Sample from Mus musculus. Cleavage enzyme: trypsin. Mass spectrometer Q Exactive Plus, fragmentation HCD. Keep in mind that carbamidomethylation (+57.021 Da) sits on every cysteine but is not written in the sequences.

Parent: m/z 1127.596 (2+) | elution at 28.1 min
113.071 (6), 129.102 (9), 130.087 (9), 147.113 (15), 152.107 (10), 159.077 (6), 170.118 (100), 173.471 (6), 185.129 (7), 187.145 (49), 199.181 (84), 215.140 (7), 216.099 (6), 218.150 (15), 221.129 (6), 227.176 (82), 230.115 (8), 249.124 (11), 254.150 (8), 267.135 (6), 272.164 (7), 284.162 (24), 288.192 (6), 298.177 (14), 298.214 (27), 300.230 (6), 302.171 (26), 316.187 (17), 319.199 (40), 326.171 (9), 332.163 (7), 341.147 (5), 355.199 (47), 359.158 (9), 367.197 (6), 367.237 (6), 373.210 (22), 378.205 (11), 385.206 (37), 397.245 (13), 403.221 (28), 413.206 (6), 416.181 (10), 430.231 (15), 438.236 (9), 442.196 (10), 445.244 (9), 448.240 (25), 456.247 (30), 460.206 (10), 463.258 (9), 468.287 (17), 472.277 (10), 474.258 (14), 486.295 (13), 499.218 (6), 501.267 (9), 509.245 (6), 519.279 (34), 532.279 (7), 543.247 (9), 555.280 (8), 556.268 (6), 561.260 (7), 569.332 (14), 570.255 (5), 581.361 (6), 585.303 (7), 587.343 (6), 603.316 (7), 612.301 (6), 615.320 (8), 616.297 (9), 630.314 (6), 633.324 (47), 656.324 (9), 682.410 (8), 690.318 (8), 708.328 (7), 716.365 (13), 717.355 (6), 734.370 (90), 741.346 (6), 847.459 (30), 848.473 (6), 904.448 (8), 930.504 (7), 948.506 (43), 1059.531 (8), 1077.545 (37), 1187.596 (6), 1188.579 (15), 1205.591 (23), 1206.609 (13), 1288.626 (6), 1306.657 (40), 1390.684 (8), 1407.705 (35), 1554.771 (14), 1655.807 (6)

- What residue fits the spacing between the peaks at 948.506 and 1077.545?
  The residue mass of glutamate (E) is 129.043, which matches the gap of 129.039.

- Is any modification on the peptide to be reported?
  Yes, record hydroxyisobutyrylation on K5.

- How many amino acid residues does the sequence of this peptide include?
  20 residues in total.

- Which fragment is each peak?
  * 129.10 = y1-H2O
* 130.09 = y1-NH3
* 147.11 = y1
* 159.08 = internal AS
* 185.13 = internal IA
* 187.15 = internal TI-CO
* 199.18 = a2
* 215.14 = internal TI
* 216.10 = internal TN
* 218.15 = y2
* 221.13 = internal TF-CO
* 227.18 = b2
* 230.12 = internal TQ
* 249.12 = internal TF
* 254.15 = internal IAS-H2O
* 272.16 = internal IAS
* 288.19 = internal K[hydroxyisobutyryl]T-CO
* 298.18 = internal K[hydroxyisobutyryl]T-H2O
* 298.21 = b3
* 302.17 = y3-NH3
* 316.19 = internal K[hydroxyisobutyryl]T
* 319.20 = y3
* 341.15 = internal TQE-H2O
* 355.20 = internal ASK[hydroxyisobutyryl]-H2O
* 359.16 = internal TQE
* 367.24 = b4-H2O
* 373.21 = internal ASK[hydroxyisobutyryl]
* 403.22 = internal SK[hydroxyisobutyryl]T
* 416.18 = internal TNAE
* 430.23 = y4-H2O
* 445.24 = internal K[hydroxyisobutyryl]TF-H2O
* 448.24 = y4
* 460.21 = internal TTQE
* 463.26 = internal K[hydroxyisobutyryl]TF
* 474.26 = internal ASK[hydroxyisobutyryl]T
* 486.30 = internal IASK[hydroxyisobutyryl]
* 501.27 = y5-H2O
* 519.28 = y5
* 581.36 = b5-H2O
* 616.30 = y6-NH3
* 633.32 = y6
* 682.41 = b6-H2O
* 716.37 = y7-H2O
* 734.37 = y7
* 847.46 = y8
* 948.51 = y9
* 1059.53 = y10-H2O
* 1077.55 = y10
* 1187.60 = y11-H2O
* 1188.58 = y11-NH3
* 1205.59 = y11
* 1306.66 = y12
* 1407.71 = y13
* 1554.77 = y14
* 1655.81 = y15

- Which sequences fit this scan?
  IIASK[hydroxyisobutyryl]TFTTQETITNAETAK
P(correct): 90%

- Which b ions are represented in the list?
  b2 and b3.

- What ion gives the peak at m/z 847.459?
  The identity of the m/z 847.459 peak is y8: the last 8 residues (ITNAETAK), charge 1+.

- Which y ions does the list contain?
  y1, y2, y3, y4, y5, y6, y7, y8, y9, y10, y11, y12, y13, y14 and y15.